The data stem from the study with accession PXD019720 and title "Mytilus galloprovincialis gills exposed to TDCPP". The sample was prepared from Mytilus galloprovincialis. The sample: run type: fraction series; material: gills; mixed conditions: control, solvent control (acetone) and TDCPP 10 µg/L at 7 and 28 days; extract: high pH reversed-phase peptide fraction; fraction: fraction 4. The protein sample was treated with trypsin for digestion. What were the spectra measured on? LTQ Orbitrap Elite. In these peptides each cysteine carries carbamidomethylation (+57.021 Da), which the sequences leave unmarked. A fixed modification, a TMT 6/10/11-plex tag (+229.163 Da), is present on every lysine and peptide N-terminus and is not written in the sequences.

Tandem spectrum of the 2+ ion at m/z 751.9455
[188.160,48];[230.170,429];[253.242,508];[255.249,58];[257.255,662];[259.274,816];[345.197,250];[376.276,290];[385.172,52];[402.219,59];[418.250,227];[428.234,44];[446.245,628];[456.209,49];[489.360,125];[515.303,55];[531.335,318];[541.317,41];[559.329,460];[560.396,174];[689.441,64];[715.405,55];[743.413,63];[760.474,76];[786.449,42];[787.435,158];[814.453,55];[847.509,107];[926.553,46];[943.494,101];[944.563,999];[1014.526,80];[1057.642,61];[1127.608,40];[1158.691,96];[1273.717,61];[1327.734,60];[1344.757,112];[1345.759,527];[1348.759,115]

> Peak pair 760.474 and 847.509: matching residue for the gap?
Gap of 87.035 observed, consistent with residue mass 87.032 for serine (S).

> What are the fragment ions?
230.170 → intact tag
345.197 → b1
376.276 → y1
385.172 → internal PSAE
418.250 → a2
428.234 → b2-H2O
446.245 → b2
456.209 → internal PSAEA
489.360 → y2
531.335 → a3
541.317 → b3-H2O
559.329 → b3
560.396 → y3
689.441 → y4
743.413 → b5
760.474 → y5
814.453 → b6
847.509 → y6
926.553 → y7-H2O
943.494 → b7
944.563 → y7
1014.526 → b8
1057.642 → y8
1127.608 → b9
1158.691 → y9

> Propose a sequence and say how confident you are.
{"DTIPSAEALK": 0.99}

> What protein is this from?
Collagen, type VI, alpha (MGAL_10B022863, A0A8B6H779), residues 6379 to 6388.